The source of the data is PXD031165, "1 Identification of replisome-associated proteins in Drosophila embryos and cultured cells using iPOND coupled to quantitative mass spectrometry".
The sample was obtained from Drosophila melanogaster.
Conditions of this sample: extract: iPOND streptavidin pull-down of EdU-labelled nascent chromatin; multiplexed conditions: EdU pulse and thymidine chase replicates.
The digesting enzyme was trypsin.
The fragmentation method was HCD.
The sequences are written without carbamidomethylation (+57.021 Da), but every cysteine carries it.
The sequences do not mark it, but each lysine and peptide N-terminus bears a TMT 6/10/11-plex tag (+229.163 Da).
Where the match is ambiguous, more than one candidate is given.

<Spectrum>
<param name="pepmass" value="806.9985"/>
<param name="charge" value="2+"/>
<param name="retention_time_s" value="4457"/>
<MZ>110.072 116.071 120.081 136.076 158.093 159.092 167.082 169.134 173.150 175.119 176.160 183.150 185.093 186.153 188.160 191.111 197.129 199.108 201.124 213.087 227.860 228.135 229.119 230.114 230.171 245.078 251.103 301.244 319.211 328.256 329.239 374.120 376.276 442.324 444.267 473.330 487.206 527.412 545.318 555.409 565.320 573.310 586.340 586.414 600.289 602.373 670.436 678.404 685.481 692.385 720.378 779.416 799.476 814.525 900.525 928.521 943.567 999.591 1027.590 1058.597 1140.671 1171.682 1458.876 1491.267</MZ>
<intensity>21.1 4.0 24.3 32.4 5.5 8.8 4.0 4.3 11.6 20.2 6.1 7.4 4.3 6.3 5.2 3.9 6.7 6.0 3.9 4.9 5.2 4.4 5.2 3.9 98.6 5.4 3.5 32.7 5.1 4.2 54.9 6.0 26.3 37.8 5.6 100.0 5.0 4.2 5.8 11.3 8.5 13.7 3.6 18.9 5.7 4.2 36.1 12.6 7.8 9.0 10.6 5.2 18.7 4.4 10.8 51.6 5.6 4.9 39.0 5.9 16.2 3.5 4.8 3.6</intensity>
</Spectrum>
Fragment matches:
376.28 → y1 +K
473.33 → y2 +P
586.41 → y3 +L
685.48 → y4 +V
814.53 → y5 +E
943.57 → y6 +E
1058.60 → y7 +D
1171.68 → y8 +L
586.34 → y8++
329.24 → b1 +V
442.32 → b2 +L
555.41 → b3 +L
670.44 → b4 +D
799.48 → b5 +E
928.52 → b6 +E
1027.59 → b7 +V
1140.67 → b8 +L
301.24 → a1
527.41 → a3
900.53 → a6
999.59 → a7
201.12 → LD-CO internal
229.12 → LD internal
245.08 → DE internal
374.12 → DEE internal
487.21 → LDEE internal
230.17 → tag ion
Top hit: VLLDEEVLPK
Chance of being right: 99%
Modified residues: only the fixed ones | Chemical formula: C69[13C]8H131N13[15N]2O21 | Calculated mass: 1611.9853 Da | Mass error: -1.8 ppm | Explained intensity: 67% | Cleavages seen: 9 of 9 | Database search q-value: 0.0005 | Precursor neutral mass: 1611.982 Da